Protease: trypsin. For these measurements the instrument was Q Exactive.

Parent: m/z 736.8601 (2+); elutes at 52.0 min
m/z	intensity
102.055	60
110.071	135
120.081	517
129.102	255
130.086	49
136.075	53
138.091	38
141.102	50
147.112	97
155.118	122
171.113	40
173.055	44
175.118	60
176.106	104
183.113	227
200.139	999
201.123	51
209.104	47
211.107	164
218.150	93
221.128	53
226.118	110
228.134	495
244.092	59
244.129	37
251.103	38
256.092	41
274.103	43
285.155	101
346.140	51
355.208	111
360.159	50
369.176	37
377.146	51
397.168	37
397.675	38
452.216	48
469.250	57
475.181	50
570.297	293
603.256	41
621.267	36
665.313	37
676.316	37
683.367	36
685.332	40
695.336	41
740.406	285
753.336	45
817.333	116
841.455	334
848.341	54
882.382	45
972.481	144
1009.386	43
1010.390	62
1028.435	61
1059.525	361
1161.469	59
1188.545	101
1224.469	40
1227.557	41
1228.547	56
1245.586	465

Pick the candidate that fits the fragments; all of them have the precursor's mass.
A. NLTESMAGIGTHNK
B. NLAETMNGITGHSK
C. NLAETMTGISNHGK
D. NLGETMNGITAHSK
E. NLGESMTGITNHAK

The answer is NLGESMTGITNHAK, option E. Compare the matched b and y ions: 3 for A, 3 for B, 3 for C, 6 for D and 12 for E.

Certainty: confident
Assignments: 147.11 [y1], 218.15 [y2], 355.21 [y3], 469.25 [y4], 570.30 [y5], 740.41 [y7], 841.46 [y8], 972.48 [y9], 1059.53 [y10], 1245.59 [y12], 228.13 [b2], 285.16 [b3], 129.10 [y1-H2O], 130.09 [y1-NH3], 201.12 [y2-NH3], 1228.55 [y12-NH3], 211.11 [b2-NH3], 397.17 [b4-NH3], 200.14 [a2], 171.11 [internal-LG], 209.10 [internal-HA], 256.09 [internal-GES-H2O], 274.10 [internal-GES], 377.15 [internal-SMTG], 102.06 [immonium E], 110.07 [immonium H]